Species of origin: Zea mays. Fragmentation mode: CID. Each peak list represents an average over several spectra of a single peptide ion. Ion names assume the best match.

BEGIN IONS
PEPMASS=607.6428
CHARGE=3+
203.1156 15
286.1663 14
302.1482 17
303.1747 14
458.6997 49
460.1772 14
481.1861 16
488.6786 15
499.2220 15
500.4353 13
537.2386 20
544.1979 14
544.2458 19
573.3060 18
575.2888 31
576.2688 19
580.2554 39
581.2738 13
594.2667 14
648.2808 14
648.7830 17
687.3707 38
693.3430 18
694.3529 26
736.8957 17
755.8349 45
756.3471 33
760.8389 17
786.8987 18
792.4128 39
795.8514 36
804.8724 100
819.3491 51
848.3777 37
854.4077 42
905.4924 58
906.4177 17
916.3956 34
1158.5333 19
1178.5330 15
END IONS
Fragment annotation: {"y2": 303.1747, "y5": 576.2688, "y7": 819.3491, "y8": 916.3956, "y8++": 458.6997, "y10": 1158.5333, "y11++": 648.2808, "y14++": 804.8724, "y15++": 854.4077, "b7": 792.4128, "b8": 905.4924, "y14-H2O++": 795.8514, "y11++ M+1": 648.7830}
Rank 1: IVVVDHELPNEGSQ(+0.98)QR
Match confidence: 0.60
Also possible: IVVVDHELPN(+0.98)EGSQQR (0.30); IVVVDHELPNEGSQQ(+0.98)R (0.10)
Same sequence; the site is what is uncertain.